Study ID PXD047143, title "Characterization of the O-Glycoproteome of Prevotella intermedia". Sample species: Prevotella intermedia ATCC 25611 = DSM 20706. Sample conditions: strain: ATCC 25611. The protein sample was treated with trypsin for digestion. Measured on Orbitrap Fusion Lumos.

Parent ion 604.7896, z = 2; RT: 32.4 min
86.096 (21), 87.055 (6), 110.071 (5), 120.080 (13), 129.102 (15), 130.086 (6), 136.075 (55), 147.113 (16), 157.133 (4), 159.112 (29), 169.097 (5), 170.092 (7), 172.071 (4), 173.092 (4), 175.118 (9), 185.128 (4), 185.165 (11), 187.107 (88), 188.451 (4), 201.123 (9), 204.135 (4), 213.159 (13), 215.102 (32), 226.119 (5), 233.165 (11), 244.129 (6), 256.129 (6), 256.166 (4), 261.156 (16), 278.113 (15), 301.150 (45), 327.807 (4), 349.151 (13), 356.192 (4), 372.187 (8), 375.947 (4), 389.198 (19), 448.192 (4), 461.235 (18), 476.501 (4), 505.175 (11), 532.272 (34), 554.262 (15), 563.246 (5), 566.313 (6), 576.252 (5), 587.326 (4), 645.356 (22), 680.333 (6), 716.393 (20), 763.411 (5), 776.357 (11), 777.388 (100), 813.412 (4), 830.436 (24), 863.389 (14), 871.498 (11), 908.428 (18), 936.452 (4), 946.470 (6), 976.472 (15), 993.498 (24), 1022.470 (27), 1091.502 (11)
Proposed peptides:
* SVNMPYVNER (99%)
Mods: none; Chemical formula: C51H81N15O17S; Precursor mass error: -0.8 ppm; Intensity explained: 43%; Backbone bonds with an ion: 5 of 9; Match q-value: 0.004; Protein's organism: Prevotella intermedia; Specificity: one end was not made by the enzyme; Order not fixed by the main ion series: S1-V2, Y6-E9
Marked peaks: 87.055 (immonium N), 136.075 (immonium Y), 159.112 (a2), 169.097 (b2-H2O), 175.118 (y1), 187.107 (b2), 301.150 (b3), 389.198 (y6 2+), 680.333 (y5), 777.388 (y6), 908.428 (y7), 1022.470 (y8)